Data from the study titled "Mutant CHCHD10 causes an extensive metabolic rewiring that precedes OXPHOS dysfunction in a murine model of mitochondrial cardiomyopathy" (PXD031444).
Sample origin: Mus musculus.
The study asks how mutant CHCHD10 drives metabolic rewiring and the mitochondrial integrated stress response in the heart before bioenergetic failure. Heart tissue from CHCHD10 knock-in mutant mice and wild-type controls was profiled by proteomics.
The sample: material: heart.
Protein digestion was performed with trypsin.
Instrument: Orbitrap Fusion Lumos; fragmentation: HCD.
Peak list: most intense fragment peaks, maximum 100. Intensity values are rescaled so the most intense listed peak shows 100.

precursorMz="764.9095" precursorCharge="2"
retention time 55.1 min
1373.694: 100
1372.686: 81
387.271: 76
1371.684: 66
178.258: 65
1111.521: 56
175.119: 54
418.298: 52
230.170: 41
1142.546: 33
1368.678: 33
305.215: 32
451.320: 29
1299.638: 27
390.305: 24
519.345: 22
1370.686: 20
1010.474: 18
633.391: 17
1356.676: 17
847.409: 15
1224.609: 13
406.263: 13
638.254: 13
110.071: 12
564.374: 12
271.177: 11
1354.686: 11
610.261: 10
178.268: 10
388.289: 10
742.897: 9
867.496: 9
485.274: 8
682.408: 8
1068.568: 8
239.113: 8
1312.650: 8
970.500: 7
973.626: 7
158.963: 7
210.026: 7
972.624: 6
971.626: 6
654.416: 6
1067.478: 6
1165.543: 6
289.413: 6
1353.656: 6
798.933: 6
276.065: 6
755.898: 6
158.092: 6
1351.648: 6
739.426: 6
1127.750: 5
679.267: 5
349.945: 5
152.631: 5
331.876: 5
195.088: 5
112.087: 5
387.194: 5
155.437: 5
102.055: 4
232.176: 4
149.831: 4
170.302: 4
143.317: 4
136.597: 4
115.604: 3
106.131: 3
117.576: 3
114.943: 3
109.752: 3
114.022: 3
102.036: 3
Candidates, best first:
- (tmtpro)-ITYGQCGDVLR - confident
Formula: C60[13C]7H110N16[15N]2O20S
Theoretical neutral mass: 1527.8040 Da
Cleavages seen: 8 of 10
Precursor neutral mass: 1527.804 Da
Ion assignments:
y_1: 175.119
y_3: 387.271
y_8: 847.409
y_9: 1010.474
y_10: 1111.521
b_1: 418.298
b_2: 519.345
b_3: 682.408
b_4: 739.426
b_5: 867.496
b_6: 970.500
b_8: 1142.546
b_10: 1354.686
y_1-NH3: 158.092
y_2-NH3: 271.177
y_4-NH3: 485.274
a_1: 390.305
a_3: 654.416
p-H2O²⁺: 755.898
internal CGD: 276.065
imm(R-NH3): 112.087
whole tag: 305.215